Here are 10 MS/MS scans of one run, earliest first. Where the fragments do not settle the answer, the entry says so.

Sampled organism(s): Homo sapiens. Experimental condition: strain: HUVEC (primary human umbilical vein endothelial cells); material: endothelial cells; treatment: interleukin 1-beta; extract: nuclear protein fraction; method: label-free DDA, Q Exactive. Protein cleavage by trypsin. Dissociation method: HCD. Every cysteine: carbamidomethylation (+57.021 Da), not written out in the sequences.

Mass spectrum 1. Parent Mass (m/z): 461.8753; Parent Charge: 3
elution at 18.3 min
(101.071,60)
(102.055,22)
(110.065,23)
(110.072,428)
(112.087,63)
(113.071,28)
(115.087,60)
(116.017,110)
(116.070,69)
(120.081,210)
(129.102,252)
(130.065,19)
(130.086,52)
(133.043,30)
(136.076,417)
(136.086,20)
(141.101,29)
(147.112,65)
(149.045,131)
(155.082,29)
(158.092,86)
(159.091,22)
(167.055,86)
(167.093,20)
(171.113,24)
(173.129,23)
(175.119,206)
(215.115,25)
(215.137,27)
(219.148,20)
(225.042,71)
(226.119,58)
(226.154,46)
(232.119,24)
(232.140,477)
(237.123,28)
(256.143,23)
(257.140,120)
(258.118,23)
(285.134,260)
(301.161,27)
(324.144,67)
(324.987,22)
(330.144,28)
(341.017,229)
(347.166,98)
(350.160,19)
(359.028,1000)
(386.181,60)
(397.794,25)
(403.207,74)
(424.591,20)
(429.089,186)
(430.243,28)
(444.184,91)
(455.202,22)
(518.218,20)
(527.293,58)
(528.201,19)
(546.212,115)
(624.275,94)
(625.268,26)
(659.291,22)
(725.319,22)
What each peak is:
* 175.119 = y1 +R
* 232.140 = y2 +G
* 347.166 = y3 +N[Deamidated]
* 624.275 = y5 +YN
* 725.319 = y6 +T
* 285.134 = b2 +HF
* 386.181 = b3 +T
* 546.212 = b4 +C
* 659.291 = b5 +L
* 158.092 = y1-17
* 215.115 = y2-17
* 330.144 = y3-17
* 444.184 = y4-17
* 528.201 = b4-18
* 257.140 = a2
* 518.218 = a4
* 215.137 = internal-LT
* 110.072 = Imm-H
* 112.087 = Imm-R-17
* 120.081 = Imm-F
* 133.043 = Imm-C(cam)
* 136.076 = Imm-Y
Proposed sequence: HFTCLTYNN[Deamidated]GR
Match confidence: almost certain
Modified residues: deamidation on N9 | Formula: C59H86N18O19S | Protein: DNA-directed RNA polymerase I subunit RPA49 (POLR1E, Q9GZS1) | Protein's organism: Homo sapiens | Residues whose order the peaks leave open: H1-F2, Y7-N8

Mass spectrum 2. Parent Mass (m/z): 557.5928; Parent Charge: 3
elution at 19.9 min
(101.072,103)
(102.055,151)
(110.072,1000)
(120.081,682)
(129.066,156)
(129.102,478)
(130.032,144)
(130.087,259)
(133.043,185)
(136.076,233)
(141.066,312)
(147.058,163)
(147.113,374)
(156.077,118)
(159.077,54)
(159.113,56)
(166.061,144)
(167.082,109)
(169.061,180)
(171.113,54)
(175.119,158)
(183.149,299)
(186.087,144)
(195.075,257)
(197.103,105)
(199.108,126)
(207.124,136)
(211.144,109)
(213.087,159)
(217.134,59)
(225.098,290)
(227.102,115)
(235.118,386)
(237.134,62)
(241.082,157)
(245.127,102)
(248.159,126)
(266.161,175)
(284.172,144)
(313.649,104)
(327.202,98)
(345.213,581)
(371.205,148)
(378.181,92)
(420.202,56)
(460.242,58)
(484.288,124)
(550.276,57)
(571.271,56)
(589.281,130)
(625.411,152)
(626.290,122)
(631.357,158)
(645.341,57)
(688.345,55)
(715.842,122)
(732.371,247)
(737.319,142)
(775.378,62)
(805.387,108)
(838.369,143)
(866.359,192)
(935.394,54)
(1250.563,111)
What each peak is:
* 147.113 = y1 +K
* 248.159 = y2 +T
* 345.213 = y3 +P
* 460.242 = y4 +D
* 589.281 = y5 +E
* 688.345 = y6 +V
* 775.378 = y7 +S
* 1250.563 = y11
* 186.087 = b2 +AN
* 420.202 = b4 +PH
* 129.102 = y1-18
* 130.087 = y1-17
* 327.202 = y3-18
* 571.271 = y5-18
* 169.061 = b2-17
* 550.276 = internal-PHPFA
* 102.055 = Imm-E
* 110.072 = Imm-H
* 120.081 = Imm-F
* 133.043 = Imm-C(cam)
Proposed sequence: ANPHPFACSVEDPTK as its M+1 isotope
Match confidence: highly likely
Modified residues: only the fixed ones | Formula: C72H108N20O24S | Protein: Sorting nexin-33 (SNX33, Q8WV41) | Protein's organism: Homo sapiens | Residues whose order the peaks leave open: A1-N2, P3-H4, P5-C8

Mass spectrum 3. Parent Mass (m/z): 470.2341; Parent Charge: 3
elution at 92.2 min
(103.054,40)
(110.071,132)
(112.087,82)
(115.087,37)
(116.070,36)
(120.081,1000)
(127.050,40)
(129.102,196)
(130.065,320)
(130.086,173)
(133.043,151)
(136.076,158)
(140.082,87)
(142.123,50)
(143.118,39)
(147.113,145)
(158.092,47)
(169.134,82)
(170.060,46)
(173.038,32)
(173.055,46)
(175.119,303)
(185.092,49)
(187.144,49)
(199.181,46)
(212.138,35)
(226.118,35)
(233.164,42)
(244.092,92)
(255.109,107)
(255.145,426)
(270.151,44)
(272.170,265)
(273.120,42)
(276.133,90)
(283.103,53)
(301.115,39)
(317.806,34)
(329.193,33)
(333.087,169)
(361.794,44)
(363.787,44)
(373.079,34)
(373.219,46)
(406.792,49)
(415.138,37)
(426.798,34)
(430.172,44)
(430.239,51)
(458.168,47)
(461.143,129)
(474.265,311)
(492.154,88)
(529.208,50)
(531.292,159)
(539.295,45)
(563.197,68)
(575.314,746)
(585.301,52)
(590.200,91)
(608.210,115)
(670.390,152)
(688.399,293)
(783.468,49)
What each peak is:
* 175.119 = y1 +R
* 272.170 = y2 +P
* 373.219 = y3 +T
* 474.265 = y4 +T
* 575.314 = y5 +T
* 688.399 = y6 +L
* 333.087 = b3 +CGD
* 461.143 = b5 +GA
* 608.210 = b6 +F
* 158.092 = y1-17
* 255.145 = y2-17
* 670.390 = y6-18
* 783.468 = y7-18
* 590.200 = b6-18
* 133.043 = a1
* 173.055 = internal-GD
* 244.092 = internal-DGA
* 276.133 = internal-GAF
* 301.115 = internal-GDGA
* 112.087 = Imm-R-17
* 120.081 = Imm-F
Proposed sequence: CGDGAFLLTTTPR
Match confidence: almost certain
Modified residues: only the fixed ones | Formula: C60H97N17O20S | Protein: Paraspeckle component 1 (PSPC1, Q8WXF1) | Protein's organism: Homo sapiens | Residues whose order the peaks leave open: C1-D3, G4-A5

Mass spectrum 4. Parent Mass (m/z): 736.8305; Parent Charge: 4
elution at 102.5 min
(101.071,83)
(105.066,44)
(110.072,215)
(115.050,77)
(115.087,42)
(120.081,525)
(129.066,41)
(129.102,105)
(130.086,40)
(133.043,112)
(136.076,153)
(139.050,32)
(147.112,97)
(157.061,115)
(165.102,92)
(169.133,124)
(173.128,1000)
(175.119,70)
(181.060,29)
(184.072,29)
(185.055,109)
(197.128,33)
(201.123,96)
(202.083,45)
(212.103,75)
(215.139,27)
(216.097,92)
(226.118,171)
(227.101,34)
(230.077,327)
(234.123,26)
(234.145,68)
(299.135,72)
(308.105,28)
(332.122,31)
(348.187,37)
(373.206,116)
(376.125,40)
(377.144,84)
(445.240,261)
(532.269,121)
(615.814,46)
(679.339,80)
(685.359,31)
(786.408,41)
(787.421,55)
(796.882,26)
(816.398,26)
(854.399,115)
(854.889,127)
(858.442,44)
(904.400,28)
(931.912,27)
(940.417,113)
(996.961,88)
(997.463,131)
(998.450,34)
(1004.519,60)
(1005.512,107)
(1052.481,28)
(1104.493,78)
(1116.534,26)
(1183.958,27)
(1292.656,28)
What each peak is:
* 147.112 = y1 +K
* 234.145 = y2 +S
* 348.187 = y3 +N
* 445.240 = y4 +P
* 532.269 = y5 +S
* 679.339 = y6 +F
* 816.398 = y7 +H
* 796.882 = y13^2
* 854.399 = y14^2 +D
* 940.417 = y16^2 +GD
* 996.961 = y17^2 +I
* 201.123 = b2 +SL
* 904.400 = b23^3
* 129.102 = y1-18
* 130.086 = y1-17
* 931.912 = y16-17^2
* 1052.481 = y18-17^2
* 173.128 = a2
* 184.072 = internal-NS-18
* 202.083 = internal-NS
* 212.103 = internal-PN
* 216.097 = internal-SQ
* 230.077 = internal-NN[Deamidated]
* 299.135 = internal-SPN
* 308.105 = internal-FC
* 376.125 = internal-CSQ
* 377.144 = internal-NN[Deamidated]F
* 101.071 = Imm-Q
* 110.072 = Imm-H
* 120.081 = Imm-F
* 133.043 = Imm-C(cam)
* 136.076 = Imm-Y
* 997.463 = y17^2+i
Proposed sequence: SLNN[Deamidated]FCSQIGDDRPISYCHFSPNSK
Match confidence: about even
Other contenders: SLN[Deamidated]NFCSQIGDDRPISYCHFSPNSK [about even]; SLNNFCSQ[Deamidated]IGDDRPISYCHFSPNSK [less likely]
Protein: U4/U6 small nuclear ribonucleoprotein Prp4 (PRPF4, O43172) | Protein's organism: Homo sapiens

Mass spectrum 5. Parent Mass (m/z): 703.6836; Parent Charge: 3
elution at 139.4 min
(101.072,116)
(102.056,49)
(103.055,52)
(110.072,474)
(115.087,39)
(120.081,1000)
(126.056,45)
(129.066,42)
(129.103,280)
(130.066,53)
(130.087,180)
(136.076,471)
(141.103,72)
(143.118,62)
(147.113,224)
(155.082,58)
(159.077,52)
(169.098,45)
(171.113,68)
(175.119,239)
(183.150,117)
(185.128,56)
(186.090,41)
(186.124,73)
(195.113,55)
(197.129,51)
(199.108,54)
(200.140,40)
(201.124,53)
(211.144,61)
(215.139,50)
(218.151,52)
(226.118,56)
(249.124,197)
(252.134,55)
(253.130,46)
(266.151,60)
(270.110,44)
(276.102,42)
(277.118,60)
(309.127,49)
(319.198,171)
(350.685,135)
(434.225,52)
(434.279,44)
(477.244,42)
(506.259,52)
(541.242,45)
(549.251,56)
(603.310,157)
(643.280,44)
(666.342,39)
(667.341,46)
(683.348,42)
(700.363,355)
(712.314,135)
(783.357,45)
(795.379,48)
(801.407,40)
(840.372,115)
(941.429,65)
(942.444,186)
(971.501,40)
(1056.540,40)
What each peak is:
* 147.113 = y1 +K
* 218.151 = y2 +A
* 319.198 = y3 +T
* 434.225 = y4 +N[Deamidated]
* 549.251 = y5 +D
* 712.314 = y6 +Y
* 783.357 = y7 +A
* 840.372 = y8 +G
* 941.429 = y9 +T
* 277.118 = b2 +FE
* 795.379 = b7
* 942.444 = b8 +F
* 129.103 = y1-18
* 130.087 = y1-17
* 200.140 = y2-18
* 201.124 = y2-17
* 249.124 = a2
* 101.072 = internal-GA-28
* 129.066 = internal-GA
* 159.077 = internal-TG
* 183.150 = internal-PI-28
* 197.129 = internal-LT-18
* 211.144 = internal-PI
* 215.139 = internal-LT
* 477.244 = internal-EPIH
* 102.056 = Imm-E
* 110.072 = Imm-H
* 120.081 = Imm-F
* 136.076 = Imm-Y
Proposed sequence: FEPIHGNFLLTGAYDN[Deamidated]TAK
Match confidence: almost certain
Modified residues: deamidation on N16 | Formula: C97H141N23O30 | Protein: U4/U6 small nuclear ribonucleoprotein Prp4 (PRPF4, O43172) | Protein's organism: Homo sapiens | Residues whose order the peaks leave open: F1-E2, P3-N7

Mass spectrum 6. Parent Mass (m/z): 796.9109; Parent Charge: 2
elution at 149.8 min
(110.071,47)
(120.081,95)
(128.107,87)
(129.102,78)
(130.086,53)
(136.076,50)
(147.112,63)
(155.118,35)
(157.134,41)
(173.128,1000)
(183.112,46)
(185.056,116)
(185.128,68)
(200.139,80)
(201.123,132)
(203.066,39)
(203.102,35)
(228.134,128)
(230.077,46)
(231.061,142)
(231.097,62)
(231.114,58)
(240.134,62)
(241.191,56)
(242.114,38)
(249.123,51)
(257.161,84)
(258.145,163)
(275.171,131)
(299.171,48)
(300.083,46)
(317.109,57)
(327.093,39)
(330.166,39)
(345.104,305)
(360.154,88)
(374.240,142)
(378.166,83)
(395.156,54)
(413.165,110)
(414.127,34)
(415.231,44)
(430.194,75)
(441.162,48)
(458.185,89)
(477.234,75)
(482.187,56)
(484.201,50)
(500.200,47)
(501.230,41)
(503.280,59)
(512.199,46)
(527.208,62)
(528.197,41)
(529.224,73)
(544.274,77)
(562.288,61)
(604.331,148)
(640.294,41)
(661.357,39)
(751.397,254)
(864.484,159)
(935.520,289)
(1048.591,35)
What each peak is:
* 147.112 = y1 +K
* 275.171 = y2 +Q
* 374.240 = y3 +V
* 503.280 = y4 +E
* 604.331 = y5 +T
* 751.397 = y6 +F
* 864.484 = y7 +I
* 935.520 = y8 +A
* 1048.591 = y9 +I
* 201.123 = b2 +SI
* 430.194 = b4 +ND
* 129.102 = y1-18
* 130.086 = y1-17
* 257.161 = y2-18
* 258.145 = y2-17
* 183.112 = b2-18
* 413.165 = b4-17
* 527.208 = b5-18
* 528.197 = b5-17
* 640.294 = b6-18
* 173.128 = a2
* 157.134 = internal-IA-28
* 185.128 = internal-IA
* 200.139 = internal-IN-28
* 203.066 = internal-DN[Deamidated]-28
* 203.102 = internal-TE-28
* 228.134 = internal-IN
* 230.077 = internal-ND
* 231.061 = internal-DN[Deamidated]
* 231.097 = internal-TE
* 231.114 = internal-FT-18
* 249.123 = internal-FT
* 330.166 = internal-TEV
* 345.104 = internal-NDN[Deamidated]
* 360.154 = internal-FTE-18
* 378.166 = internal-FTE
* 458.185 = internal-INDN[Deamidated]
* 477.234 = internal-FTEV
* 120.081 = Imm-F
Proposed sequence: SINDN[Deamidated]IAIFTEVQK
Match confidence: highly likely
Other contenders: SIN[Deamidated]DNIAIFTEVQK [less likely]
Modified residues: deamidation on N5 | Formula: C70H113N17O25 | Protein: Cytoskeleton-associated protein 4 (CKAP4, Q07065) | Protein's organism: Homo sapiens | Residues whose order the peaks leave open: S1-I2, N3-D4

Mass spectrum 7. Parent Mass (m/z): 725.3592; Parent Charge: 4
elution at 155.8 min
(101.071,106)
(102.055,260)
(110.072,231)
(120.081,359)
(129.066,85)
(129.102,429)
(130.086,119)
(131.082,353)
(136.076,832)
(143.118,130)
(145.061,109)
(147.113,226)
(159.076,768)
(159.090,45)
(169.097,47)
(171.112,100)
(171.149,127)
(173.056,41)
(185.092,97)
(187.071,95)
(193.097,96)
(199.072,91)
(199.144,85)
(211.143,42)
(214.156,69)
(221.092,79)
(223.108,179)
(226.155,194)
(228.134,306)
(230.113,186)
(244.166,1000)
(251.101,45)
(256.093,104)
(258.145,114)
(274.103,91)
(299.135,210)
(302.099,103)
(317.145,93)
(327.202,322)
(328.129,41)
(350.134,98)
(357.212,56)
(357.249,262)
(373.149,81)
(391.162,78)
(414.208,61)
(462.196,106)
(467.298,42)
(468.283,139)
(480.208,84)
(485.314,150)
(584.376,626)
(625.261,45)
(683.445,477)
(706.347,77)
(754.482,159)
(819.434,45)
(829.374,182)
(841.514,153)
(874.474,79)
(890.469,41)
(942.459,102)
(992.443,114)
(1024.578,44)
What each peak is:
* 147.113 = y1 +K
* 244.166 = y2 +P
* 357.249 = y3 +L
* 584.376 = y5 +VQ
* 683.445 = y6 +V
* 754.482 = y7 +A
* 841.514 = y8 +S
* 159.076 = b2 +TG
* 230.113 = b3 +A
* 317.145 = b4 +S
* 480.208 = b5 +Y
* 129.102 = y1-18
* 130.086 = y1-17
* 226.155 = y2-18
* 467.298 = y4-18
* 468.283 = y4-17
* 299.135 = b4-18
* 462.196 = b5-18
* 625.261 = b6-18
* 131.082 = a2
* 129.066 = internal-GA
* 143.118 = internal-AV-28
* 145.061 = internal-N[Deamidated]G-28
* 171.112 = internal-AV
* 171.149 = internal-VV-28
* 173.056 = internal-N[Deamidated]G
* 187.071 = internal-GE
* 193.097 = internal-YG-28
* 199.144 = internal-VV
* 211.143 = internal-LP
* 221.092 = internal-YG
* 223.108 = internal-SY-28
* 228.134 = internal-VQ
* 251.101 = internal-SY
* 256.093 = internal-TN[Deamidated]G-18
* 258.145 = internal-SAV
* 274.103 = internal-TN[Deamidated]G
* 302.099 = internal-N[Deamidated]GE
* 327.202 = internal-VVQ
* 350.134 = internal-YGE
* 357.212 = internal-SAVV
* 101.071 = Imm-Q
* 102.055 = Imm-E
* 110.072 = Imm-H
* 136.076 = Imm-Y
Proposed sequence: TGASYYGEQTLHYIATN[Deamidated]GESAVVQLPK
Match confidence: more likely than not
Other contenders: TGASYYGEQ[Deamidated]TLHYIATNGESAVVQLPK [less likely]
Protein: Eukaryotic translation initiation factor 2A (EIF2A, Q9BY44) | Protein's organism: Homo sapiens

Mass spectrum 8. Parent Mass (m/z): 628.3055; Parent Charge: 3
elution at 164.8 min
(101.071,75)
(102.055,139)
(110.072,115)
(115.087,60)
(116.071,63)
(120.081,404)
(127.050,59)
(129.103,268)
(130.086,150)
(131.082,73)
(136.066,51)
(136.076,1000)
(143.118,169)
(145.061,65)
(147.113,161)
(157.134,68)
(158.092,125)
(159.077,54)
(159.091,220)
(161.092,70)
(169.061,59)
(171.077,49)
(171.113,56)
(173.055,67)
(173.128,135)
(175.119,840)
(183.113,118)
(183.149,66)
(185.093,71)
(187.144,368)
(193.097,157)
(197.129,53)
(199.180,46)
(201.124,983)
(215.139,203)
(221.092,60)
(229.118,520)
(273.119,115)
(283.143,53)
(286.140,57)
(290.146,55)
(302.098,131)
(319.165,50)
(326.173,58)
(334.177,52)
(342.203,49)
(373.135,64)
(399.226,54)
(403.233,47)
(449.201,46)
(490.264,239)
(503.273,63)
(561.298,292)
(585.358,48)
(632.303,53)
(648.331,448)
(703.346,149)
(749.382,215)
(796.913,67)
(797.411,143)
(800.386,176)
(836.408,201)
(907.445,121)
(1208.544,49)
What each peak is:
* 175.119 = y1 +R
* 290.146 = y2 +D
* 403.233 = y3 +I
* 490.264 = y4 +S
* 561.298 = y5 +A
* 648.331 = y6 +S
* 749.382 = y7 +T
* 836.408 = y8 +S
* 907.445 = y9 +A
* 1208.544 = y12 +N[Deamidated]GE
* 229.118 = b2 +DL
* 342.203 = b3 +L
* 399.226 = b4 +G
* 158.092 = y1-17
* 273.119 = y2-17
* 201.124 = a2
* 131.082 = internal-AS-28
* 143.118 = internal-LG-28
* 145.061 = internal-N[Deamidated]G-28
* 159.077 = internal-AS
* 171.113 = internal-LG
* 173.055 = internal-N[Deamidated]G
* 193.097 = internal-GY-28
* 221.092 = internal-GY
* 286.140 = internal-LN[Deamidated]G
* 302.098 = internal-N[Deamidated]GE
* 334.177 = internal-LGY
* 373.135 = internal-N[Deamidated]GEA
* 449.201 = internal-GYLN[Deamidated]
* 102.055 = Imm-E
* 136.076 = Imm-Y
Proposed sequence: DLLGYLN[Deamidated]GEASTSASIDR
Match confidence: almost certain
Modified residues: deamidation on N7 | Formula: C79H127N21O32 | Protein: Parafibromin (CDC73, Q6P1J9) | Protein's organism: Homo sapiens | Residues whose order the peaks leave open: D1-L2, Y5-L6, N7-E9

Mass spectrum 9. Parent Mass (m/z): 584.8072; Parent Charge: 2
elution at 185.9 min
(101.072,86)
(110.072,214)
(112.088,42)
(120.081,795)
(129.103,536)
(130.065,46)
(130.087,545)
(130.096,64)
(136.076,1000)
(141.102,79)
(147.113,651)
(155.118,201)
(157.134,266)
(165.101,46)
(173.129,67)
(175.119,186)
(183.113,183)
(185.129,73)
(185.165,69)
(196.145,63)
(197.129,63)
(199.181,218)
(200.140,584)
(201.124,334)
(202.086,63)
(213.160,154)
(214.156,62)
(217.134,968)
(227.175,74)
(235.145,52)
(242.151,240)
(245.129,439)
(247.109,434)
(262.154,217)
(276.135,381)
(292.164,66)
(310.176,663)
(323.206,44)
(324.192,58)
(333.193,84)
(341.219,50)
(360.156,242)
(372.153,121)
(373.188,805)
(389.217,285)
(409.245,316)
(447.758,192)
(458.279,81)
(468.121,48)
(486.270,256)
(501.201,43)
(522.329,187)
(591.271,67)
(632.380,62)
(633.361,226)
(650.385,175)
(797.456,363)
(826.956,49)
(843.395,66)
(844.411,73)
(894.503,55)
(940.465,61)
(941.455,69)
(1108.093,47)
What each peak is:
* 147.113 = y1 +K
* 310.176 = y2 +Y
* 409.245 = y3 +V
* 522.329 = y4 +I
* 650.385 = y5 +Q
* 797.456 = y6 +F
* 894.503 = y7 +P
* 447.758 = y7^2
* 372.153 = b3 +[Gln->pyro-Glu]-QYP
* 129.103 = y1-18
* 130.087 = y1-17
* 292.164 = y2-18
* 633.361 = y5-17
* 247.109 = a2
* 341.219 = internal-QIV
* 373.188 = internal-PFQ
* 389.217 = internal-FQI
* 486.270 = internal-PFQI
* 101.072 = Imm-Q
* 120.081 = Imm-F
* 136.076 = Imm-Y
Proposed sequence: [Gln->pyro-Glu]-QYPFQIVYK
Match confidence: almost certain
Modified residues: cyclisation to pyroglutamate on the N-terminus | Formula: C59H81N11O14 | Protein: Cytoplasmic tyrosine-protein kinase BMX (BMX, P51813) | Protein's organism: Homo sapiens | Residues whose order the peaks leave open: Q1-Y2

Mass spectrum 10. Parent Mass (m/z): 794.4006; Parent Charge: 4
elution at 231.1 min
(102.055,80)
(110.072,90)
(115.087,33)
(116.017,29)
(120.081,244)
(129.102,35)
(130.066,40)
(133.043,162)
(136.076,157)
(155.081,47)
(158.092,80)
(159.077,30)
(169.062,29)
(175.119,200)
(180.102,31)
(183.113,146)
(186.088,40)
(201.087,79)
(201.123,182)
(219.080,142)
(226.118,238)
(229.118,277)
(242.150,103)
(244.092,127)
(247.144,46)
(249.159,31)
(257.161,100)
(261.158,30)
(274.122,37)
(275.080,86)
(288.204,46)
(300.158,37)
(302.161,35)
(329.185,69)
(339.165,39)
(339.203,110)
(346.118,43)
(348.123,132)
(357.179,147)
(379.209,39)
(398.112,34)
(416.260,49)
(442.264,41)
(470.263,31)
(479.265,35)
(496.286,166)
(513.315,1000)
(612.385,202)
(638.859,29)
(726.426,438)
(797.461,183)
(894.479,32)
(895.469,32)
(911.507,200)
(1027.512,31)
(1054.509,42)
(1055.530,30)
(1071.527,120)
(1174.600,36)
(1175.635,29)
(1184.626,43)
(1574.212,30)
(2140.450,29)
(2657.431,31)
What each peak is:
* 175.119 = y1 +R
* 288.204 = y2 +I
* 416.260 = y3 +Q
* 513.315 = y4 +P
* 257.161 = y4^2
* 612.385 = y5 +V
* 726.426 = y6 +N
* 797.461 = y7 +A
* 911.507 = y8 +N
* 1071.527 = y9 +C
* 1184.626 = y10 +I
* 229.118 = b2 +LD
* 300.158 = b3 +A
* 357.179 = b4 +G
* 470.263 = b5 +L
* 158.092 = y1-17
* 496.286 = y4-17
* 894.479 = y8-17
* 1054.509 = y9-17
* 339.165 = b4-18
* 201.123 = a2
* 329.185 = a4
* 442.264 = a5
* 186.088 = internal-NA
* 201.087 = internal-AE
* 219.080 = internal-M[Oxidation]A
* 226.118 = internal-PQ
* 242.150 = internal-LQ
* 244.092 = internal-DAG
* 247.144 = internal-FV
* 261.158 = internal-LF
* 274.122 = internal-IC
* 275.080 = internal-CN
* 339.203 = internal-PQI
* 346.118 = internal-CNA
* 348.123 = internal-M[Oxidation]AE
* 379.209 = internal-LQH
* 102.055 = Imm-E
* 110.072 = Imm-H
* 120.081 = Imm-F
* 133.043 = Imm-C(cam)
* 136.076 = Imm-Y
Proposed sequence: LDAGLFVLQHICYIM[Oxidation]AEICNANVPQIR
Match confidence: almost certain
Modified residues: oxidation on M15 | Formula: C140H224N38O40S3 | Protein: Beta-catenin-like protein 1 (CTNNBL1, Q8WYA6) | Protein's organism: Homo sapiens | Residues whose order the peaks leave open: L1-D2, F6-E17